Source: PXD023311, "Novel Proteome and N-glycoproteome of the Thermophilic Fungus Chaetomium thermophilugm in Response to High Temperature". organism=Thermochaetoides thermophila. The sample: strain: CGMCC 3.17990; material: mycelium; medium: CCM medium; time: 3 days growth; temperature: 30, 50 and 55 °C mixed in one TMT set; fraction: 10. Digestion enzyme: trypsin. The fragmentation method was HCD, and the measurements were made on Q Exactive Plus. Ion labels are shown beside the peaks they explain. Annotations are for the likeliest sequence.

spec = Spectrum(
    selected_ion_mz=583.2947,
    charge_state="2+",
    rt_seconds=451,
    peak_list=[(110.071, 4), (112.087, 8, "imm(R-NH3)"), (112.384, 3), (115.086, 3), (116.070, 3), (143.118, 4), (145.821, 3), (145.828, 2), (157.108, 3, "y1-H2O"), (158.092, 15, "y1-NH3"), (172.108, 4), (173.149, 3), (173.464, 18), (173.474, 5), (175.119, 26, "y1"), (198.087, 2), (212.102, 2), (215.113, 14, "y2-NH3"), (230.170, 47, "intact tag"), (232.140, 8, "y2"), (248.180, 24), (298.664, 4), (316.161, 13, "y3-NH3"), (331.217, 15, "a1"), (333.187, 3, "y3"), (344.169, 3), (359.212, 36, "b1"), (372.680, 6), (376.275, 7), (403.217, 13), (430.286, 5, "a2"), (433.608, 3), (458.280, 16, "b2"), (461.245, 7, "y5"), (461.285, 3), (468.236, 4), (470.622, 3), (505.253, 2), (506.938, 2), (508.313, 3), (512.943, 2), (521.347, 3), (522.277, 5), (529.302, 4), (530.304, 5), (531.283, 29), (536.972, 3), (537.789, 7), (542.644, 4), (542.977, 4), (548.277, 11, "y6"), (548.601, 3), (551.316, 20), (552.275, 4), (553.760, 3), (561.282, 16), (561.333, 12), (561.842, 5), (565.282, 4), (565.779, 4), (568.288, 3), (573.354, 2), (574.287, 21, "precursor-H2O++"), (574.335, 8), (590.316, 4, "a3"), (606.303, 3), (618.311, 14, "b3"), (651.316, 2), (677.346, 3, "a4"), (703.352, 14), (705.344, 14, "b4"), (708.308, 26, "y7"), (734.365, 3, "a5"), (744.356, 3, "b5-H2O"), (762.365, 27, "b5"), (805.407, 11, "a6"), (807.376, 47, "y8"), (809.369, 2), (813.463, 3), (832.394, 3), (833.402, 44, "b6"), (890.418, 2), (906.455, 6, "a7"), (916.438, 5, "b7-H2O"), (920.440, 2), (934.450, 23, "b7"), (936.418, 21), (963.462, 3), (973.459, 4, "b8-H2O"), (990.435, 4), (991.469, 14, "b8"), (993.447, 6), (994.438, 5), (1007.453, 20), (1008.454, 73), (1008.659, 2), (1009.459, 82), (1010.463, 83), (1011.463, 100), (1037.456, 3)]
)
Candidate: [+229.1629]-EVC[+57.0215]SGATGR [secure, 99%]
Precursor mass error: -1.0 ppm; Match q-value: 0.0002; Protein: FAD dependent oxidoreductase domain-containing protein (CTHT_0051260, G0SDC2); Organism: Chaetomium thermophilum; Neutral mass: 1164.575 Da; Stretches of unproven order: none